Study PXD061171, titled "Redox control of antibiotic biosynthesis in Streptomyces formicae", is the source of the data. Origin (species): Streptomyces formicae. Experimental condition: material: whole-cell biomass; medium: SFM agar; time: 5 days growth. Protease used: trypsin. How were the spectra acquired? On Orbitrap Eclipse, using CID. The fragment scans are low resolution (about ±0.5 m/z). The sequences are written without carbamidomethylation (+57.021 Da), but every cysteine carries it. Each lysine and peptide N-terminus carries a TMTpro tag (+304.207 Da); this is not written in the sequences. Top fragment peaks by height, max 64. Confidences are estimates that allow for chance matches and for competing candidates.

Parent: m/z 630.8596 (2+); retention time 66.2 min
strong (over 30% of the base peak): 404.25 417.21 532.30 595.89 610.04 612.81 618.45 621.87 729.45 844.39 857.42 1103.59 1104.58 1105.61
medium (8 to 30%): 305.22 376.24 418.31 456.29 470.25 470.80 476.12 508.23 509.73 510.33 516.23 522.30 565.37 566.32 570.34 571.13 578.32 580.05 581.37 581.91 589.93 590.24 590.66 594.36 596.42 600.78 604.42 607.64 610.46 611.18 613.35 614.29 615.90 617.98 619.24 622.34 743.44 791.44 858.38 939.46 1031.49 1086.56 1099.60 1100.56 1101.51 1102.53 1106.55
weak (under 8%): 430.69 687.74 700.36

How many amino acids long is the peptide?
8 residues in total.

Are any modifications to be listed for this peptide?
No.

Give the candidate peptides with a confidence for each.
{"VPLDDLER": "high, 98%"}

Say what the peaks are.
ion	m/z
a1	376.24
b1	404.25
y3	417.21
y3 M+1	418.31
y4	532.30
b3-H2O	596.42
precursor-H2O(2+)	621.87
b4	729.45
b5	844.39
y7	857.42
y7 M+1	858.38
b6-H2O	939.46
b7	1086.56

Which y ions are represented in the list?
y3, y4 and y7.

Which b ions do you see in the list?
b1, b4, b5 and b7.

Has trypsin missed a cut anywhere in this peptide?
The peptide contains none.